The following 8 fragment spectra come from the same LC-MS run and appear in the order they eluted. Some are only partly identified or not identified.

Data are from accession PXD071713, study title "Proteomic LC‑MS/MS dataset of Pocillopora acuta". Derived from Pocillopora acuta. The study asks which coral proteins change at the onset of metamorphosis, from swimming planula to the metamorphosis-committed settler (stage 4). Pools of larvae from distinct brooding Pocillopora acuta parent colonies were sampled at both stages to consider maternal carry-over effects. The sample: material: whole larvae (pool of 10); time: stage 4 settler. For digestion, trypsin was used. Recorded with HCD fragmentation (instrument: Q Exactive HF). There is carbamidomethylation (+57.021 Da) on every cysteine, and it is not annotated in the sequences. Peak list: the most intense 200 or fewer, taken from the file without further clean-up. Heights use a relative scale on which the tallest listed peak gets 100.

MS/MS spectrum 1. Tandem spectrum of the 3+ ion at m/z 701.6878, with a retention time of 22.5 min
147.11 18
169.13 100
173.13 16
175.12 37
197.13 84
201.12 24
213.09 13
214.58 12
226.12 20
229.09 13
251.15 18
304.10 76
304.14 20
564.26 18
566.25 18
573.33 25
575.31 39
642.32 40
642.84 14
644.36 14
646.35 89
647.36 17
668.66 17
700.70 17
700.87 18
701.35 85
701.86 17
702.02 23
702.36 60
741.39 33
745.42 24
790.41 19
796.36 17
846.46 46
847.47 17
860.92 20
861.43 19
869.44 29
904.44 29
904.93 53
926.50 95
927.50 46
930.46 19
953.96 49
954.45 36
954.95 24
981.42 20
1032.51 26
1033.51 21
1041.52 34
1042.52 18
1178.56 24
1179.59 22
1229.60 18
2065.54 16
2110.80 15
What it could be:
#1 PVVSDNAELHDPNAAPTVTR (fairly high)
Mods: none; Calculated mass: 2102.0392 Da; Cleavages seen: 7 of 19; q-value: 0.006; Order not shown by the fragments: P1-V2, D5-H10, P12-A15, P16-T19
Peak identities: 175.12 y1 +R, 573.33 y5, 926.50 y9, 1041.52 y10 +D, 860.92 y16^2+, 904.44 y17^2+ +S, 953.96 y18^2+ +V, 197.13 b2 +PV, 169.13 a2, 173.13 int TV-28, 201.12 int TV, 213.09 int DP, 251.15 int LH, 904.93 y17^2+ M+1, 927.50 y9 M+1, 1042.52 y10 M+1

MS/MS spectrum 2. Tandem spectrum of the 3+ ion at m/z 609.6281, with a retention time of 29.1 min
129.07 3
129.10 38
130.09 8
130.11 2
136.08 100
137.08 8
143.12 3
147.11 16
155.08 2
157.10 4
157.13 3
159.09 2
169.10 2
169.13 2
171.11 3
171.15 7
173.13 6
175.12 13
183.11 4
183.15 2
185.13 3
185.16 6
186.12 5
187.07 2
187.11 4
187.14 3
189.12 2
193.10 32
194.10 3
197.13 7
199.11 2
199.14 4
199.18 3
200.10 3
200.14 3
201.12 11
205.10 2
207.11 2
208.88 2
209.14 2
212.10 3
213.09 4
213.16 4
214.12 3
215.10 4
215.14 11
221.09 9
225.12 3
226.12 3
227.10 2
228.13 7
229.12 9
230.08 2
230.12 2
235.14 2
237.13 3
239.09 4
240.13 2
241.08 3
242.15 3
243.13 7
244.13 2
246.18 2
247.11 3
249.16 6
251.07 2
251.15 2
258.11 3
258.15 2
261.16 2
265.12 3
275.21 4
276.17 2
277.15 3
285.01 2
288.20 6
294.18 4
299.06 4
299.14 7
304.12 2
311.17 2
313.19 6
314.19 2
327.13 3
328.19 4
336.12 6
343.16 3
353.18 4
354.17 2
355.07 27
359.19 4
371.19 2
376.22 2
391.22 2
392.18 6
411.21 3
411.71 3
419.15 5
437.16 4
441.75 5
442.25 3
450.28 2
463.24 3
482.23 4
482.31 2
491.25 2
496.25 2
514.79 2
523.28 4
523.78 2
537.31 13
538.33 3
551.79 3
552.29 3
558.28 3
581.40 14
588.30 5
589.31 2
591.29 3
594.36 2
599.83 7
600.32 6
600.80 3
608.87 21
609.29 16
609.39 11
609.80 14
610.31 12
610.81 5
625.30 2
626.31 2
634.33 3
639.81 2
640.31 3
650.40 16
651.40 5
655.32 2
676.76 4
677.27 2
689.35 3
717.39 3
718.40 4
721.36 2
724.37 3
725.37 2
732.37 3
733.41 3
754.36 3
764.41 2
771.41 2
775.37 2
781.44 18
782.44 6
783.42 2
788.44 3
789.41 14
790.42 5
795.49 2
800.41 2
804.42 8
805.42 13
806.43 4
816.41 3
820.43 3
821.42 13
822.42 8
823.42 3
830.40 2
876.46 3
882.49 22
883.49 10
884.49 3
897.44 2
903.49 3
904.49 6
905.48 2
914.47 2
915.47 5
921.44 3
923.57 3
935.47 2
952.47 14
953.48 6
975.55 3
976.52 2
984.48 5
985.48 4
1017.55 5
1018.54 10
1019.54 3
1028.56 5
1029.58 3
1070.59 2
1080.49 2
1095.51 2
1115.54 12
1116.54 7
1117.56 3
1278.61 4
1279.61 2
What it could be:
#1 GYVDLYYYGNEDVKK selected as M+1 (fairly high)
Mods: none; Calculated mass: 1824.8570 Da; Cleavages seen: 7 of 14; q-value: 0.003; Order not shown by the fragments: G1-Y2, V3-L5, G9-V13
Peak identities: 147.11 y1 +K, 275.21 y2 +K, 789.41 y7, 952.47 y8 +Y, 1115.54 y9 +Y, 558.28 y9^2+, 1278.61 y10 +Y, 639.81 y10^2+, 221.09 b2 +GY, 129.10 y1-18, 130.09 y1-17, 771.41 y7-18, 193.10 a2, 328.19 int VDL, 392.18 int DLY, 491.25 int YVDL, 136.08 imm. Y, 130.11 y1-18 M+1, 137.08 imm. Y M+1, 194.10 a2 M+1, 640.31 y10^2+ M+1, 953.48 y8 M+1, 1116.54 y9 M+1, 1279.61 y10 M+1

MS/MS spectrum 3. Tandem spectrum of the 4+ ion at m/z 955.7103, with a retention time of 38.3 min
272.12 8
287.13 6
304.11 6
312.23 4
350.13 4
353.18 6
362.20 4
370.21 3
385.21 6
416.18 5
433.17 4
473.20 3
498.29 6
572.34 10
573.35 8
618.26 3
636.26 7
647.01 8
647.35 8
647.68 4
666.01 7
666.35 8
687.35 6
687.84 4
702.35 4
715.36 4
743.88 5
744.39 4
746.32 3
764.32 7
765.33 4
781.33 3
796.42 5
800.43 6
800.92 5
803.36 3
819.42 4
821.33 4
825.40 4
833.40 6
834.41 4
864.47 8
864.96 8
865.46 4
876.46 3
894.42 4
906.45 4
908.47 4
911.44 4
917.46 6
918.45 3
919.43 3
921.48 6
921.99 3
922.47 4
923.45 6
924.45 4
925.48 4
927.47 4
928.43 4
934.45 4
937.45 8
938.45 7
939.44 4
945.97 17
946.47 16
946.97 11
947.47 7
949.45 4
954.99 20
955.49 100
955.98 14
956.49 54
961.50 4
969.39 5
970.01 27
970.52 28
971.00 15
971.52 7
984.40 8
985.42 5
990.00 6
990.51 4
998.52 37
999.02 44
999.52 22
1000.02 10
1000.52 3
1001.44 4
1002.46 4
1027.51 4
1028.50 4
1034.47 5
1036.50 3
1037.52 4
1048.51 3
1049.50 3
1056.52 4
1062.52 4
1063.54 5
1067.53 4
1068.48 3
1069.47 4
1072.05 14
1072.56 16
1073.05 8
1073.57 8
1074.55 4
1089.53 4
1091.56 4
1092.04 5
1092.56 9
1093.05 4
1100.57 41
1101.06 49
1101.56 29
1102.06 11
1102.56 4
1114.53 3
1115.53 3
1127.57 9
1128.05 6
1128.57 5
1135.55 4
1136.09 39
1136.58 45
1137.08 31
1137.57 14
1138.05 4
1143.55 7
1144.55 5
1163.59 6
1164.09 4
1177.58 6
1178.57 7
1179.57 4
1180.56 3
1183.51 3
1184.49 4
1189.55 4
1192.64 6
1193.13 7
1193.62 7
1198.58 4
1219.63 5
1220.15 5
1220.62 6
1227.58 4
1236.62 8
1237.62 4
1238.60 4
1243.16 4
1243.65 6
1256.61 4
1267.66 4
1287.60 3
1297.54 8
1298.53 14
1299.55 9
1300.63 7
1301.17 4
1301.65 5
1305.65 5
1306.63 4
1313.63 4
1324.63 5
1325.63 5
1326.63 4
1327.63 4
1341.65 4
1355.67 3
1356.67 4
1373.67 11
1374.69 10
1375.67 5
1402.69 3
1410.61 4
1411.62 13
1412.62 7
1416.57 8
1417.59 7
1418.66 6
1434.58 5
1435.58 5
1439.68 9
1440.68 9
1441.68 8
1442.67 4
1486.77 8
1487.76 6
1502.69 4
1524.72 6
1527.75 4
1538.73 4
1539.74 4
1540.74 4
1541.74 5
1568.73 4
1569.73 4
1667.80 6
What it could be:
#1 SAQEGYQGYSFDTIAGFGPNGAIIHYRPEESTNLK selected as M+2 (high)
Mods: none; Calculated mass: 3816.8020 Da; Cleavages seen: 22 of 34; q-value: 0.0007; Order not shown by the fragments: S1-Q3, S10-F11, G21-A22, Y26-R27, P28-K35
Peak identities: 917.46 y8, 1236.62 y10 +YR, 1373.67 y11 +H, 687.35 y11^2+, 1486.77 y12 +I, 743.88 y12^2+, 800.43 y13^2+ +I, 864.47 y15^2+ +GA, 921.48 y16^2+ +N, 970.01 y17^2+ +P, 647.01 y17^3+, 998.52 y18^2+ +G, 666.01 y18^3+, 1072.05 y19^2+ +F, 1100.57 y20^2+ +G, 1136.09 y21^2+ +A, 1192.64 y22^2+ +I, 1243.16 y23^2+ +T, 1300.63 y24^2+ +D, 1527.75 y28^2+, 287.13 b3 +SAQ, 416.18 b4 +E, 473.20 b5 +G, 636.26 b6 +Y, 764.32 b7 +Q, 821.33 b8 +G, 984.40 b9 +Y, 1434.58 b13, 1056.52 y9-17, 1355.67 y11-18, 1356.67 y11-17, 961.50 y17-17^2+, 990.00 y18-17^2+, 1063.54 y19-17^2+, 1091.56 y20-18^2+, 1092.04 y20-17^2+, 1127.57 y21-17^2+, 618.26 b6-18, 746.32 b7-18, 1416.57 b13-18, 350.13 int EGY, 666.35 y18^3+ M+1, 687.84 y11^2+ M+1, 744.39 y12^2+ M+1, 864.96 y15^2+ M+1, 865.46 y15^2+ M+2, 921.99 y16^2+ M+1, 970.52 y17^2+ M+1, 985.42 b9 M+1, 990.51 y18-17^2+ M+1, 999.02 y18^2+ M+1, 999.52 y18^2+ M+2, 1000.02 y18^2+ M+3, 1072.56 y19^2+ M+1, 1073.05 y19^2+ M+2, 1101.06 y20^2+ M+1, 1101.56 y20^2+ M+2, 1102.06 y20^2+ M+3, 1136.58 y21^2+ M+1, 1137.08 y21^2+ M+2, 1137.57 y21^2+ M+3, 1193.13 y22^2+ M+1, 1243.65 y23^2+ M+1, 1374.69 y11 M+1, 1435.58 b13 M+1

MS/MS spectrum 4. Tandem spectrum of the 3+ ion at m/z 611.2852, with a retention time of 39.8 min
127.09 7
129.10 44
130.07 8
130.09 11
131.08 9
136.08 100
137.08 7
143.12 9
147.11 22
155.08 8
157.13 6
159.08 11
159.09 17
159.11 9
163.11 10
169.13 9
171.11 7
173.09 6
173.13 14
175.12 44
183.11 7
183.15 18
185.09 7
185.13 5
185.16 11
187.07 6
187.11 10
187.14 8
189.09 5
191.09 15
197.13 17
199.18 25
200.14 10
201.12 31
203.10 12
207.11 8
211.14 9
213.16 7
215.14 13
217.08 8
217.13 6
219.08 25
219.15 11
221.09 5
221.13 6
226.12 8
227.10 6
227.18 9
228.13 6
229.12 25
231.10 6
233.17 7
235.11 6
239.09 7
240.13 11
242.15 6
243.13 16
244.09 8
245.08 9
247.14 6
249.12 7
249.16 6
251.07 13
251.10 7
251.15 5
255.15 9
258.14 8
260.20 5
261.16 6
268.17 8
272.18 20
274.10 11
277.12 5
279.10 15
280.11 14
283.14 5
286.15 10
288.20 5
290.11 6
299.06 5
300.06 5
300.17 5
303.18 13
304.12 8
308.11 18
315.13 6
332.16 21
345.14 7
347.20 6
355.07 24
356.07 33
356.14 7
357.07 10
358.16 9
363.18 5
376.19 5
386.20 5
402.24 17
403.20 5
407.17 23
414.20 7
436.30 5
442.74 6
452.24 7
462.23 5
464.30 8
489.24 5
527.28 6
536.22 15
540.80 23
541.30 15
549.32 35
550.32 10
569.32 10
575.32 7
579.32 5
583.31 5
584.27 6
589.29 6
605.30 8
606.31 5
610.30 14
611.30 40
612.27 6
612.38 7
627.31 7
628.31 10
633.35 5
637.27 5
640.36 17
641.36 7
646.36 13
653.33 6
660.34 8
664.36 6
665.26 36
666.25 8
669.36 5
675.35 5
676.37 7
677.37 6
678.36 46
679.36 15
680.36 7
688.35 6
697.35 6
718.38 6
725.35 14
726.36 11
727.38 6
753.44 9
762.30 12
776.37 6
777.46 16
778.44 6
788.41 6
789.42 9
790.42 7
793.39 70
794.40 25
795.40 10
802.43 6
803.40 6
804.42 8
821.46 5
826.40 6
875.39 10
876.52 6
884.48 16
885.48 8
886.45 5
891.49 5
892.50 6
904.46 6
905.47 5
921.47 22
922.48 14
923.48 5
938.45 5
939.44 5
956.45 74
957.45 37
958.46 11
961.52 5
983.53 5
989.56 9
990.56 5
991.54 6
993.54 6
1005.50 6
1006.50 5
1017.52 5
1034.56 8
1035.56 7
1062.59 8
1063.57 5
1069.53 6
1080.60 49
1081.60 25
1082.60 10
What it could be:
#1 CFVEEPIYDEFVQR selected as M+1 (high)
Mods: only the fixed ones; Calculated mass: 1829.8294 Da; Cleavages seen: 12 of 13; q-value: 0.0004; Order not shown by the fragments: C1-F2
Peak identities: 175.12 y1 +R, 303.18 y2 +Q, 402.24 y3 +V, 549.32 y4 +F, 678.36 y5 +E, 793.39 y6 +D, 956.45 y7 +Y, 1069.53 y8 +I, 308.11 b2 +CF, 407.17 b3 +V, 536.22 b4 +E, 665.26 b5 +E, 762.30 b6 +P, 875.39 b7 +I, 286.15 y2-17, 660.34 y5-18, 938.45 y7-18, 939.44 y7-17, 280.11 a2, 358.16 int VEE, 376.19 int FVE, 489.24 int PIYD, 136.08 imm. Y, 137.08 imm. Y M+1, 550.32 y4 M+1, 679.36 y5 M+1, 680.36 y5 M+2, 794.40 y6 M+1, 795.40 y6 M+2, 957.45 y7 M+1, 958.46 y7 M+2

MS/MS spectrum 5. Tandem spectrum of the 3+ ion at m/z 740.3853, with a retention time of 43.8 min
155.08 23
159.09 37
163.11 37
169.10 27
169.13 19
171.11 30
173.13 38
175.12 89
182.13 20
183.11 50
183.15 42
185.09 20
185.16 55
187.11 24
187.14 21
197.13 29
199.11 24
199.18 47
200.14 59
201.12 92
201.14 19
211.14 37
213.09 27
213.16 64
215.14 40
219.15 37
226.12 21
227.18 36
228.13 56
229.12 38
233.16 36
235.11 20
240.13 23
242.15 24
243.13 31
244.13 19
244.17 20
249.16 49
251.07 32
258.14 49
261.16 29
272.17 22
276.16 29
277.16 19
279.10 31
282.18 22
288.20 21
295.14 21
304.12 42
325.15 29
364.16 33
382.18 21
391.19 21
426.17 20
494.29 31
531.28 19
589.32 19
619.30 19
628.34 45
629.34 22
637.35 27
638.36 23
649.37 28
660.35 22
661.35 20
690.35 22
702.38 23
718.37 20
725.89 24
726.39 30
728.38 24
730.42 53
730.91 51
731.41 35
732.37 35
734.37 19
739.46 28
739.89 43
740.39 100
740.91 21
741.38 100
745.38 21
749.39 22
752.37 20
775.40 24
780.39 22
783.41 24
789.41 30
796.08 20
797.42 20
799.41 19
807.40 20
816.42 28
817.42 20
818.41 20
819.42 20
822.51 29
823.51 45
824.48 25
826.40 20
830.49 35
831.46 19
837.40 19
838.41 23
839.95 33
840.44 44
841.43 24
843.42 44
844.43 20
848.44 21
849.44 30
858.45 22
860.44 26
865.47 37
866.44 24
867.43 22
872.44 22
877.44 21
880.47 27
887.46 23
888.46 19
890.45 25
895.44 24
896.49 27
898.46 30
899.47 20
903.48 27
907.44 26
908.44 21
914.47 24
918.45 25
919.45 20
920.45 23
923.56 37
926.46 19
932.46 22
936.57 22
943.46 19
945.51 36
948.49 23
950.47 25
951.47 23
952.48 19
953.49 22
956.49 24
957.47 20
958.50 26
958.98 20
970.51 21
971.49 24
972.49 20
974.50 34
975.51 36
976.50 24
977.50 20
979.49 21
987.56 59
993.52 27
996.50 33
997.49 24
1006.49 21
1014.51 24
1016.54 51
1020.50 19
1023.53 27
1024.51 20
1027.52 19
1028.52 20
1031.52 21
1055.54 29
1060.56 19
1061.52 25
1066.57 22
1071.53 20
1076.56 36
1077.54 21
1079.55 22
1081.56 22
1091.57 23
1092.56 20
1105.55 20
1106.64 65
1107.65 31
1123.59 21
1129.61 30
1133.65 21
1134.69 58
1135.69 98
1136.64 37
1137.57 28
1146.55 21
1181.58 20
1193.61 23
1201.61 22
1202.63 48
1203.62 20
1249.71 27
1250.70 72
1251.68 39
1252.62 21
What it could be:
#1 YDFLLDAKEEIKDYWIR selected as M+2 (fairly high)
Mods: none; Calculated mass: 2216.1154 Da; Cleavages seen: 13 of 16; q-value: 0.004; Order not shown by the fragments: K8-I11
Peak identities: 175.12 y1 +R, 288.20 y2 +I, 637.35 y4 +YW, 752.37 y5 +D, 880.47 y6 +K, 725.89 y11^2+, 783.41 y12^2+ +D, 839.95 y13^2+ +L, 896.49 y14^2+ +L, 1027.52 y16^2+ +DF, 279.10 b2 +YD, 426.17 b3 +F, 838.41 b7, 872.44 b14^2+, 734.37 y5-18, 1105.55 y8-17, 948.49 b8-18, 1077.54 b9-18, 159.09 imm. W, 726.39 y11^2+ M+1

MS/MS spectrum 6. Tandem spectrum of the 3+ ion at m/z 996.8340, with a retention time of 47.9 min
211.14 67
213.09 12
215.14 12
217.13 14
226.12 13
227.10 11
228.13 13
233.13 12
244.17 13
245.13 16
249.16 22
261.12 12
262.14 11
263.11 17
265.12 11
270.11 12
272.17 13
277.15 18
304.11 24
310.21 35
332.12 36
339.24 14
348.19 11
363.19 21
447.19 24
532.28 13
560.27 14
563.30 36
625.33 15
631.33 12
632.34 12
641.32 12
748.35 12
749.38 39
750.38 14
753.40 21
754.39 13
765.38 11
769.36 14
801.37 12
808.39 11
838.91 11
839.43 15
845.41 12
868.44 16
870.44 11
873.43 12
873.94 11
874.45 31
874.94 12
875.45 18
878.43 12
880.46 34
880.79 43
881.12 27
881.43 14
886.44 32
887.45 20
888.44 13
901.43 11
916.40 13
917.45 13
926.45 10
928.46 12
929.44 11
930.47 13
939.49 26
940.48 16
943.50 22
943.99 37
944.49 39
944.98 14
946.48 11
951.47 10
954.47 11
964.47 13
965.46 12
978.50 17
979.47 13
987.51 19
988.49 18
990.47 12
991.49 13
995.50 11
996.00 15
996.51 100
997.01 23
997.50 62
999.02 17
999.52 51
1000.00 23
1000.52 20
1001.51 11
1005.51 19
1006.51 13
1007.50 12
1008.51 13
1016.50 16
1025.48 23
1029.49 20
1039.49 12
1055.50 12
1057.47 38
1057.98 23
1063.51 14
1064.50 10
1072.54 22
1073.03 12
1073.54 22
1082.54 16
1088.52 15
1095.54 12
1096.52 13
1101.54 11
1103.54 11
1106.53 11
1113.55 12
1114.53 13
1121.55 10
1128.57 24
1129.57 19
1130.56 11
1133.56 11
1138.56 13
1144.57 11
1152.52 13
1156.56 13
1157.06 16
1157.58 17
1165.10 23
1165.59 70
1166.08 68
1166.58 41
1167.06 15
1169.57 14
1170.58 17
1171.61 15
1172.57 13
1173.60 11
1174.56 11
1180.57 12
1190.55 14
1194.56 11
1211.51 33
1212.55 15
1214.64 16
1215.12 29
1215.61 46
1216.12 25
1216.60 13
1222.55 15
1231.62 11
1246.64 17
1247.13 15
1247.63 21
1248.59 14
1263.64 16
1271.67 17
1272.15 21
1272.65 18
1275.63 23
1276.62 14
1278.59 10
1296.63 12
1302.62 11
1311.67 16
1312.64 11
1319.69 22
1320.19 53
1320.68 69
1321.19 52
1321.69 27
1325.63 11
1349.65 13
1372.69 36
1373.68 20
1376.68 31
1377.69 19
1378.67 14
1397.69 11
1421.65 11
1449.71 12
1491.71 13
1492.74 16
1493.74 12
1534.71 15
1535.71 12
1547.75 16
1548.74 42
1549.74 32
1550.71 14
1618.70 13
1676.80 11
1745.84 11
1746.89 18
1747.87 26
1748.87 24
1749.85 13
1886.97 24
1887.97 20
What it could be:
#1 DSFPLVWEQPLKGN(deam)TFELHWSITDK (high)
Mods: deamidation on N14; Calculated mass: 2987.4705 Da; Cleavages seen: 18 of 24; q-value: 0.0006; Order not shown by the fragments: D1-F3, E8-Q9, P10-L11, S21-I22, D24-K25
Peak identities: 262.14 y2 +DK, 363.19 y3 +T, 563.30 y5 +SI, 749.38 y6 +W, 886.44 y7 +H, 999.52 y8 +L, 1128.57 y9 +E, 1275.63 y10 +F, 1376.68 y11 +T, 1491.71 y12 +N(deam), 1548.74 y13 +G, 1676.80 y14 +K, 838.91 y14^2+, 1886.97 y16 +PL, 943.99 y16^2+, 1072.54 y18^2+ +EQ, 1165.59 y19^2+ +W, 1215.12 y20^2+ +V, 1271.67 y21^2+ +L, 1320.19 y22^2+ +P, 447.19 b4, 560.27 b5 +L, 845.41 b7 +VW, 1312.64 b11, 868.44 y7-18, 999.02 y17-18^2+, 1063.51 y18-18^2+, 1156.56 y19-18^2+, 1311.67 y22-17^2+, 332.12 b3-18, 641.32 b6-18, 1248.59 b21-17^2+, 532.28 a5, 310.21 int PLV, 339.24 int PLK, 753.40 int PLVWEQ, 750.38 y6 M+1, 887.45 y7 M+1, 944.49 y16^2+ M+1, 1000.52 y8 M+1, 1129.57 y9 M+1, 1157.06 y19-18^2+ M+1, 1166.08 y19^2+ M+1, 1166.58 y19^2+ M+2, 1215.61 y20^2+ M+1, 1216.12 y20^2+ M+2, 1276.62 y10 M+1, 1320.68 y22^2+ M+1, 1321.19 y22^2+ M+2, 1321.69 y22^2+ M+3, 1377.69 y11 M+1, 1549.74 y13 M+1, 1887.97 y16 M+1

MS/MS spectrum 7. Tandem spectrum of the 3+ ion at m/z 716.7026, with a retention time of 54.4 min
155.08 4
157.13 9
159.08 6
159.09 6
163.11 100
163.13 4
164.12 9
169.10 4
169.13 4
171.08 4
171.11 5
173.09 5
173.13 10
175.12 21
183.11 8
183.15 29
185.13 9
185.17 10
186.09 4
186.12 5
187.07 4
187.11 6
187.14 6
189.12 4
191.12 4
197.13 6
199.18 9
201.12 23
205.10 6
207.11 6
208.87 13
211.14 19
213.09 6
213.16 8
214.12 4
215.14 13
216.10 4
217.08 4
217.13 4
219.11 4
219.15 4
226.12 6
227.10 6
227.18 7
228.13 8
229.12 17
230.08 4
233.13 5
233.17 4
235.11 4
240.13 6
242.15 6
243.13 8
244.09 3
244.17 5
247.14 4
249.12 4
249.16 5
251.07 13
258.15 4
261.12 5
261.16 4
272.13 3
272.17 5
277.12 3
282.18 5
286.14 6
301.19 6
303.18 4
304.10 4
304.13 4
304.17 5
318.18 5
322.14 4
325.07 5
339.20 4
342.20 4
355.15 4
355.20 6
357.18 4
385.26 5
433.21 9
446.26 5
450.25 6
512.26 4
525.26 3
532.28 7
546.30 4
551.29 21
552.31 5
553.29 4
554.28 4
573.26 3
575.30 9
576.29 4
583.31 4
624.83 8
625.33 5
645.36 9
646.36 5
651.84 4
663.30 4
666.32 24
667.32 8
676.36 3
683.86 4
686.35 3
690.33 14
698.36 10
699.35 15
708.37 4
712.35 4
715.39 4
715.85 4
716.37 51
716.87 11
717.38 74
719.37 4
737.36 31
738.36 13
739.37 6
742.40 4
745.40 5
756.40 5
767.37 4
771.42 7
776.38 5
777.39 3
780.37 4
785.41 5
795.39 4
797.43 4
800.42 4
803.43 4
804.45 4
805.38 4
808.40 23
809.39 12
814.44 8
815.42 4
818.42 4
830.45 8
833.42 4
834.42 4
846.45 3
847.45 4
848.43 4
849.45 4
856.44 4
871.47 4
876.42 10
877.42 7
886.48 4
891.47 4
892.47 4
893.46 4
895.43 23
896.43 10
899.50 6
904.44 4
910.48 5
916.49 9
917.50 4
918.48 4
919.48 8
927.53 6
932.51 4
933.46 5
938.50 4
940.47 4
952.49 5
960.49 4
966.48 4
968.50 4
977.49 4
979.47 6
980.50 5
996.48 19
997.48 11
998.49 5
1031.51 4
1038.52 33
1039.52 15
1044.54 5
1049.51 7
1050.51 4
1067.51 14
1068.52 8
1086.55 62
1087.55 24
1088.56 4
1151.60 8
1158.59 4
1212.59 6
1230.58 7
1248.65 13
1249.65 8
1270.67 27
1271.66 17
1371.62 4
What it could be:
#1 IDLGFVISAYATSAADTFQR selected as M+2 (high)
Mods: none; Calculated mass: 2145.0742 Da; Cleavages seen: 15 of 19; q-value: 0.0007; Order not shown by the fragments: I1-D2, G4-F5, I7-A9
Peak identities: 175.12 y1 +R, 303.18 y2 +Q, 450.25 y3 +F, 551.29 y4 +T, 666.32 y5 +D, 737.36 y6 +A, 808.40 y7 +A, 895.43 y8 +S, 996.48 y9 +T, 1067.51 y10 +A, 1230.58 y11 +Y, 229.12 b2 +ID, 342.20 b3 +L, 546.30 b5 +GF, 645.36 b6 +V, 1049.51 y10-18, 1371.62 y13-17, 201.12 a2, 304.17 int GFV, 318.18 int LGF, 322.14 int SAY, 433.21 int DLGF, 646.36 b6 M+1, 667.32 y5 M+1, 738.36 y6 M+1, 739.37 y6 M+2, 809.39 y7 M+1, 896.43 y8 M+1, 997.48 y9 M+1, 998.49 y9 M+2, 1050.51 y10-18 M+1, 1068.52 y10 M+1

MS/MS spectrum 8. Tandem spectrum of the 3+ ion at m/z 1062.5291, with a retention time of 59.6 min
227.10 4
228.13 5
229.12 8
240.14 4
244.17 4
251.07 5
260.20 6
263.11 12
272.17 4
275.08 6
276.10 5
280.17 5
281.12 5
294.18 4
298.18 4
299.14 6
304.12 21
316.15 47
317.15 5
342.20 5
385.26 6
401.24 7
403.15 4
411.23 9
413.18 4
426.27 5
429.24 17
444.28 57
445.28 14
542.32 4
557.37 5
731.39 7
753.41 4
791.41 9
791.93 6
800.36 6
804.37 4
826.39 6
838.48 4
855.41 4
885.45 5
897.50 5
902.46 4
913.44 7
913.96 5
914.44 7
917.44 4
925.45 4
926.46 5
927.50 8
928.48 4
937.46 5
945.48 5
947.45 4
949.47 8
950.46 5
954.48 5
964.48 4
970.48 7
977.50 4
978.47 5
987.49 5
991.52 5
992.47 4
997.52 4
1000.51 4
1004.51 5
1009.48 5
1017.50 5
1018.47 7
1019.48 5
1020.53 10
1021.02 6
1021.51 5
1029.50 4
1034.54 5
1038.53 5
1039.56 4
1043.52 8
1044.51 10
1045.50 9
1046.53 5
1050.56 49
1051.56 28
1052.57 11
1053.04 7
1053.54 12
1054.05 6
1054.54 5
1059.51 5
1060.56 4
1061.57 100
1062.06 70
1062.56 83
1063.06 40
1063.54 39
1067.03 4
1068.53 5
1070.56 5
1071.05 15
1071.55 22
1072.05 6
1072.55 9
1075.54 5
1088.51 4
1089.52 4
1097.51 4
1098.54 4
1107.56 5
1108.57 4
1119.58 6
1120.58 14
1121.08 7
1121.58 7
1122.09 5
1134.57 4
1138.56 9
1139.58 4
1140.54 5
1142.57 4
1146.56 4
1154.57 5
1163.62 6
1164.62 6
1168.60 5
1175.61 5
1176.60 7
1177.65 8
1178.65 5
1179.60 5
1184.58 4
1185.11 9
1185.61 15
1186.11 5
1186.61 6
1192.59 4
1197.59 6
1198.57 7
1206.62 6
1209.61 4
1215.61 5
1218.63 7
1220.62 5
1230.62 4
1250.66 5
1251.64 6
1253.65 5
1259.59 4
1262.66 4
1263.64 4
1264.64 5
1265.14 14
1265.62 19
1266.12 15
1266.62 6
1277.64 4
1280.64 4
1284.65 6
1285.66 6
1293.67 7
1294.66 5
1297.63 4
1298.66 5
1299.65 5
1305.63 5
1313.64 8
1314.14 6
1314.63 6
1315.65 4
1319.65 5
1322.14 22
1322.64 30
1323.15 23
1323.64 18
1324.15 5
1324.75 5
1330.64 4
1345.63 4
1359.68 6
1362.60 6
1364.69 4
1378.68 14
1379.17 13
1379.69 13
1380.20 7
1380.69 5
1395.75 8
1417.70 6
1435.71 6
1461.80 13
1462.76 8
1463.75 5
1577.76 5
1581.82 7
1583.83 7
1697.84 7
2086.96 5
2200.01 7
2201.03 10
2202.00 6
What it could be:
#1 SLDLLNCEVTTIEDYRAEIFNMIPSLK selected as M+1 (low)
#2 SLDLLNCEVTTIEDYRAEIFN(deam)MIPSLK (very low)
Peak identities for the leading candidate: 260.20 y2 +LK, 444.28 y4 +PS, 557.37 y5 +I, 1020.53 y17^2+, 1071.05 y18^2+ +T, 1120.58 y19^2+ +V, 1185.11 y20^2+ +E, 1265.14 y21^2+ +C, 1322.14 y22^2+ +N, 1378.68 y23^2+ +L, 316.15 b3 +SLD, 429.24 b4 +L, 542.32 b5 +L, 1044.51 b9, 1359.68 b12 +TTI, 426.27 y4-18, 1176.60 y20-17^2+, 1313.64 y22-17^2+, 411.23 b4-18, 1305.63 b22-18^2+, 401.24 a4, 280.17 int IPS-18, 298.18 int IPS, 342.20 int LDL, 317.15 b3 M+1, 445.28 y4 M+1, 1045.50 b9 M+1, 1071.55 y18^2+ M+1, 1072.05 y18^2+ M+2, 1072.55 y18^2+ M+3, 1121.08 y19^2+ M+1, 1121.58 y19^2+ M+2, 1122.09 y19^2+ M+3, 1185.61 y20^2+ M+1, 1186.11 y20^2+ M+2, 1186.61 y20^2+ M+3, 1314.14 y22-17^2+ M+1, 1322.64 y22^2+ M+1, 1323.15 y22^2+ M+2, 1323.64 y22^2+ M+3